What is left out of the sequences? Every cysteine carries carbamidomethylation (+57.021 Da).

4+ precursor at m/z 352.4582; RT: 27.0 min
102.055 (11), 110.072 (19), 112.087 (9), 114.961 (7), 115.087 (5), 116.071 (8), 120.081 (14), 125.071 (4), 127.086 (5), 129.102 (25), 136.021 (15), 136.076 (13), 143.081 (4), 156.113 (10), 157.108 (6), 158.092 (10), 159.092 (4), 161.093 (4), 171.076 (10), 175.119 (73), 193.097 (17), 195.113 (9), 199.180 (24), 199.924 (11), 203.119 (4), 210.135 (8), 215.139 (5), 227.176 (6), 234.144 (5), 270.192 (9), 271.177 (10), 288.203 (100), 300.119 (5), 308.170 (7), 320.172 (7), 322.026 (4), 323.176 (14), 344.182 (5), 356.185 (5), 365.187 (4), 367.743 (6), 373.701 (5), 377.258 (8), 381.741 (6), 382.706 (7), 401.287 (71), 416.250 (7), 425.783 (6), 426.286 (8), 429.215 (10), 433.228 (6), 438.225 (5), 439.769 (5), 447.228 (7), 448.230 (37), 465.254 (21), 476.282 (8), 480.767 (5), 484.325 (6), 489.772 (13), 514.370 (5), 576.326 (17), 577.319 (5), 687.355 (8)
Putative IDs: {"RYQKSTELLIR": "confident"}
Modified residues: none | Bonds covered: 8 of 10 | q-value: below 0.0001 | Order taken from the database: R1-Y2, S5-T6
Peak labels:
mz,ion
175.119,y1
288.203,y2
401.287,y3
514.370,y4
416.250,y7++
320.172,b2
448.230,b3
576.326,b4
382.706,b6++
447.228,b7++
157.108,y1-H2O
158.092,y1-NH3
270.192,y2-H2O
271.177,y2-NH3
323.176,b5-H2O++
373.701,b6-H2O++
438.225,b7-H2O++
199.180,internal LL-CO
227.176,internal LL
344.182,internal TEL
102.055,Imm-E
112.087,Imm-R-NH3
136.076,Imm-Y

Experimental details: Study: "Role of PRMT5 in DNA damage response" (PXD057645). Sampled organism(s): Homo sapiens. Experimental condition: treatment: untreated. The digesting enzyme was trypsin. Setup: Orbitrap Exploris 240, HCD.